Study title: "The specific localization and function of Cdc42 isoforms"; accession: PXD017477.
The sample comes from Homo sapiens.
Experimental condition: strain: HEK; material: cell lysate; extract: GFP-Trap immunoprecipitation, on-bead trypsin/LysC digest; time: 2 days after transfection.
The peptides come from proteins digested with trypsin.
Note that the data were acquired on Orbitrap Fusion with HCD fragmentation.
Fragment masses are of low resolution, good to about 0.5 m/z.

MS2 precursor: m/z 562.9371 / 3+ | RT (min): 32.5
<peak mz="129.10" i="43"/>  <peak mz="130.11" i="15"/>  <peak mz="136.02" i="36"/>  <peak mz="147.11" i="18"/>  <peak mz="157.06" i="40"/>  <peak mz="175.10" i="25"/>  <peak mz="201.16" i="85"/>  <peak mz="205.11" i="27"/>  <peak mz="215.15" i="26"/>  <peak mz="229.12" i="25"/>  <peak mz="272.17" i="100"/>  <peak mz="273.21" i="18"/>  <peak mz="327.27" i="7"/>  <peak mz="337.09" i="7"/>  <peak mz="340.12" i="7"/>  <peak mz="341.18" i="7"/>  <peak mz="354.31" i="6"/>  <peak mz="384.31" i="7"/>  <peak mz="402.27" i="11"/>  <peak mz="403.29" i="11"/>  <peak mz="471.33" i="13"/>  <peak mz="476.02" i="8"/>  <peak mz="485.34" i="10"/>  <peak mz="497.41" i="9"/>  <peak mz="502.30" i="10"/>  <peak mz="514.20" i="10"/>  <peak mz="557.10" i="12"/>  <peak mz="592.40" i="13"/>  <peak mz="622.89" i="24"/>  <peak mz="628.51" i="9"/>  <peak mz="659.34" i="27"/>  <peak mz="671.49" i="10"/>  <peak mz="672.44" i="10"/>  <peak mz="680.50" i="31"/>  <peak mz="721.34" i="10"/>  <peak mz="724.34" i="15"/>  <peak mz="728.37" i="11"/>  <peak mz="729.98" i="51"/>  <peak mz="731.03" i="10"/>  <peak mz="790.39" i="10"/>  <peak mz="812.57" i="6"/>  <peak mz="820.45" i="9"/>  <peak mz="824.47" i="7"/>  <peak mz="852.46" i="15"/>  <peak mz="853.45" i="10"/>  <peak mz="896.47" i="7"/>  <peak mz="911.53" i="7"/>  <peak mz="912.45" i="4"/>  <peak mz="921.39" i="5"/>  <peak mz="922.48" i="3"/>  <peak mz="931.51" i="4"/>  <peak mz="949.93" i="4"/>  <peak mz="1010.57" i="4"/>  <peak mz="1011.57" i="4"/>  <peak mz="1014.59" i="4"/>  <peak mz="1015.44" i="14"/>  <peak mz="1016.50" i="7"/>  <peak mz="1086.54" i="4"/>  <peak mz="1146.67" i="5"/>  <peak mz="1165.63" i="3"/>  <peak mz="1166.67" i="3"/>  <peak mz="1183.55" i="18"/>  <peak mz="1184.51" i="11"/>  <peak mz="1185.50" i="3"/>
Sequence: DLVDTQYKEYQER [0.99]
PTMs: none | Chemical formula: C73H111N19O27 | Calculated monoisotopic mass: 1685.7897 Da | Precursor mass error: -0.1 ppm | Share of listed intensity explained: 43% | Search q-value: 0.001
Peak assignments: 136.02 imm. Y, 157.06 y(1)-H2O, 175.10 y(1), 201.16 a(2), 229.12 b(2), 557.10 precursor-H2O 3+, 622.89 y(9) 2+, 628.51 b(10) 2+, 671.49 y(10)-H2O 2+, 672.44 b(6), 680.50 y(10) 2+, 721.34 y(11)-NH3 2+ or y(11)-H2O 2+, 724.34 y(5), 729.98 y(11) 2+, 852.46 y(6), 853.45 y(6) M+1, 1015.44 y(7), 1016.50 y(7) M+1